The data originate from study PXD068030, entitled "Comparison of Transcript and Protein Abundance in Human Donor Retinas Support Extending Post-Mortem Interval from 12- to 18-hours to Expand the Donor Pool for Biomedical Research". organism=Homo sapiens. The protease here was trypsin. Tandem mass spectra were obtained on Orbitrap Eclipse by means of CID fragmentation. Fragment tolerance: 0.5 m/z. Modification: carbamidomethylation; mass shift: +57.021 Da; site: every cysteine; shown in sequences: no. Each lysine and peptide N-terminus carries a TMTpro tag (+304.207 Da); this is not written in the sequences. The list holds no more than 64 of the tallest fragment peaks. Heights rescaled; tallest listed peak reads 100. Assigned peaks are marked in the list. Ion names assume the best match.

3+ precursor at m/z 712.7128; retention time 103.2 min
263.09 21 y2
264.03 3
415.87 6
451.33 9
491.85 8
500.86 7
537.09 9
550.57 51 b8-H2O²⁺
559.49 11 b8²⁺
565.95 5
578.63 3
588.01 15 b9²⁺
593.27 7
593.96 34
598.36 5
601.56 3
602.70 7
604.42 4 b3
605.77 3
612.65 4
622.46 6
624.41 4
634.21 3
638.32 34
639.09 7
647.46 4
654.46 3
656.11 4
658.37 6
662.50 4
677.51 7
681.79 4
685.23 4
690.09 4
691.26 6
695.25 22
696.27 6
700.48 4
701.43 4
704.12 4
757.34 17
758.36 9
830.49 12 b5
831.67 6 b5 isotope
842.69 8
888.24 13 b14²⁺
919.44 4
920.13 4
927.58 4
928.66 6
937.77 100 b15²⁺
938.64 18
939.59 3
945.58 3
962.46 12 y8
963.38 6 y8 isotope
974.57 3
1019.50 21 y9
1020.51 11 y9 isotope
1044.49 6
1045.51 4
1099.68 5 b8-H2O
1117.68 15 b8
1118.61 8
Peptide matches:
* AEVLISTVGPEDCVVPF (0.90)
Explained intensity: 46% | Bonds covered: 6 of 16 | Specificity: one end was not made by the enzyme | Order taken from the database: A1-V3, S6-V8, P10-V14, P16-F17